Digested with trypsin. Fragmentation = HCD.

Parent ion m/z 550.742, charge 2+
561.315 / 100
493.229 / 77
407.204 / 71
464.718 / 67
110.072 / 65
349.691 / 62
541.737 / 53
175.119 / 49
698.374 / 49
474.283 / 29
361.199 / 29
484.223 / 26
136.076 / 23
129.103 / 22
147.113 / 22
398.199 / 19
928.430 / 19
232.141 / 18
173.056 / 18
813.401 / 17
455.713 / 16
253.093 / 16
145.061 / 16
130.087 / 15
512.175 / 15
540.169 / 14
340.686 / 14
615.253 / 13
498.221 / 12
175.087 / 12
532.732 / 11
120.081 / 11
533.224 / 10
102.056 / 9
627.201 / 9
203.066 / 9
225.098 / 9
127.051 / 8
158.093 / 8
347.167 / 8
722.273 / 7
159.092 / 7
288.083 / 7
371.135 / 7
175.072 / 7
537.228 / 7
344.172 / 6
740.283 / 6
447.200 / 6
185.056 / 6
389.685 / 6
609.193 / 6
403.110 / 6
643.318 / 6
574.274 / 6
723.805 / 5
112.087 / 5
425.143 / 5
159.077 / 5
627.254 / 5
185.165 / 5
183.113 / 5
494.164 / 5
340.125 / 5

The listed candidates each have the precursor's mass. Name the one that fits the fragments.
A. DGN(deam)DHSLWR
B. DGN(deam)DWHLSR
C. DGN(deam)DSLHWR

Final answer: A, DGN(deam)DHSLWR. Matched fragment ions of the b and y series: 17 for A, 11 for B and 13 for C.

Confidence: very strong
Interpreted peaks: 561.315 -> y4; 493.229 -> y8^2; 407.204 -> y6^2; 464.718 -> y7^2; 110.072 -> immonium H; 349.691 -> y5^2; 541.737 -> precursor-H2O^2; 175.119 -> y1; 698.374 -> y5; 474.283 -> y3; 361.199 -> y2; 484.223 -> y8-H2O^2; 398.199 -> y6-H2O^2; 928.430 -> y7; 173.056 -> b2; 813.401 -> y6; 455.713 -> y7-H2O^2; 253.093 -> internal DH; 145.061 -> a2; 512.175 -> a5; 540.169 -> b5; 340.686 -> y5-H2O^2; 627.201 -> b6; 225.098 -> internal HS; 158.093 -> y1-NH3; 722.273 -> b7-H2O; 159.092 -> immonium W; 288.083 -> b3; 344.172 -> y2-NH3; 740.283 -> b7; 609.193 -> b6-H2O; 403.110 -> b4; 112.087 -> immonium R-NH3; 425.143 -> internal GN(deam)DH; 340.125 -> internal DHS